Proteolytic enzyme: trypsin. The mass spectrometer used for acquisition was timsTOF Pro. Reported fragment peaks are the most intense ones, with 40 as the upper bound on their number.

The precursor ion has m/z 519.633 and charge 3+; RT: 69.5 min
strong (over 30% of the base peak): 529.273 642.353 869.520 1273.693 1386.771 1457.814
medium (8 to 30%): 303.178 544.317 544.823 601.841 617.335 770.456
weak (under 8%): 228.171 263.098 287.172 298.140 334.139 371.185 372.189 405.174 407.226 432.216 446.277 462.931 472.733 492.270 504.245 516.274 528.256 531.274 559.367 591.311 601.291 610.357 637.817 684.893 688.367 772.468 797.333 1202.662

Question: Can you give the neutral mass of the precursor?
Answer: With 1.00728 as the proton mass, (m/z − 1.00728) × 3 = 1555.877 Da.

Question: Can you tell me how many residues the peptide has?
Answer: Residue count: 14.

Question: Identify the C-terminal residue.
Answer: R (arginine).

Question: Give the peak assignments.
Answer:
| m/z | ion |
|---|---|
| 228.171 | VK internal |
| 303.178 | y2 |
| 334.139 | ADF internal |
| 432.216 | y3 |
| 446.277 | FAVK internal |
| 462.931 | y12^3 |
| 529.273 | y4 |
| 544.317 | y9^2 |
| 544.823 | y9^2+i |
| 617.335 | b6 |
| 642.353 | y5 |
| 684.893 | y12-H2O^2 |
| 688.367 | b7 |
| 770.456 | y6 |
| 869.520 | y7 |
| 1202.662 | y10 |
| 1273.693 | y11 |
| 1386.771 | y12 |
| 1457.814 | y13 |

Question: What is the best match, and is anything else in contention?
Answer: VALADFAVKLPEQR (very strong)